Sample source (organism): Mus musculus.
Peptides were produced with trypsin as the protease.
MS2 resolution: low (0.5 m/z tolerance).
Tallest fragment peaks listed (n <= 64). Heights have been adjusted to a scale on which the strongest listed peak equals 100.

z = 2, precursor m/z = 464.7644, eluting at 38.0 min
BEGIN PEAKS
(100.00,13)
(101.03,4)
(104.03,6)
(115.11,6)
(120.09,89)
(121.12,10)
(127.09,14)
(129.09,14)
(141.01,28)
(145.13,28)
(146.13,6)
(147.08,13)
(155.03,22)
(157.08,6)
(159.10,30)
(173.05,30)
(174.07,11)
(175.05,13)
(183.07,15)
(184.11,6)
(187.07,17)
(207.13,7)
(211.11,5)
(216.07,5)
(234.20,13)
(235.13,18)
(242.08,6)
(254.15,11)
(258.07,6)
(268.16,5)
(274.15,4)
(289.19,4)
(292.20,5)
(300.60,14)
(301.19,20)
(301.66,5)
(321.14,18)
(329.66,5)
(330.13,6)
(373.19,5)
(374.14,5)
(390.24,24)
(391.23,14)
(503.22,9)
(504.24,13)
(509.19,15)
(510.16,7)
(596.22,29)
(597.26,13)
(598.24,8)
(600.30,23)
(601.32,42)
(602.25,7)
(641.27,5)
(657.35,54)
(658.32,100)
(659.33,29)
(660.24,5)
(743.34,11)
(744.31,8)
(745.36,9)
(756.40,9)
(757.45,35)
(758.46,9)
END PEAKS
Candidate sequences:
1. ATVGPITNR | high
PTMs: none | Molecular formula: C39H69N13O13 | Cleavages seen: 7 of 8 | From protein: C-X-C motif chemokine 15 (Cxcl15, Q9WVL7) | Position in protein: 83-91 | Organism: Mus musculus | Neutral mass: 927.514 Da | Residues the ladder does not order: A1-T2
Explained peaks:
657.35 y6
173.05 b2
145.13 a2
390.24 y3
600.30 y5
155.03 b2-H2O
175.05 y1
254.15 b3-H2O
503.22 y4
756.40 y7
157.08 y1-H2O
373.19 y3-NH3
289.19 y2